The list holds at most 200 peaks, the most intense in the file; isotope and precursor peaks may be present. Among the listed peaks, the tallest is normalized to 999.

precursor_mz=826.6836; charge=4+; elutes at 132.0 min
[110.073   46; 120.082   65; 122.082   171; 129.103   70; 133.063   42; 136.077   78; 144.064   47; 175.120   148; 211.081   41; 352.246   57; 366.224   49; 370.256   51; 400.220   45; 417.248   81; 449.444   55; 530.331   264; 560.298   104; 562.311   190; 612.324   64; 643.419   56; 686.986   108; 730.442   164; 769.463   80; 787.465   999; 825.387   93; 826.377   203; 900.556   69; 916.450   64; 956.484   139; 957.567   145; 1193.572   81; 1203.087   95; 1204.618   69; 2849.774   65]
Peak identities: 787.465 y7 | 530.331 y4 | 730.442 y6 | 175.120 y1 | 957.567 y9 | 1193.572 b25-H2O^2 | 417.248 y3 | 769.463 y7-H2O | 900.556 y8 | 120.082 imm. F | 916.450 b9 | 643.419 y5 | 110.073 imm. H | 400.220 y3-NH3
First choice: KLADNCTGLQGFLVFHSVGGGTGSGLGSLLLER (90%)
Modifications: none | Theoretical neutral mass: 3302.7081 Da | Precursor error: -0.9 ppm | Residues whose order the peaks leave open: K1-L9, Q10-S24, L31-E32

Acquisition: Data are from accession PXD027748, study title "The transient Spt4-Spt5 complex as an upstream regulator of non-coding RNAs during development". Sample organism: Paramecium tetraurelia. The sample: material: whole-cell extract; time: beginning of sexual cycle (meiosis); medium: WGP medium, then starved; extract: anti-FLAG immunoprecipitate. enzyme=trypsin. Recorded on Q Exactive.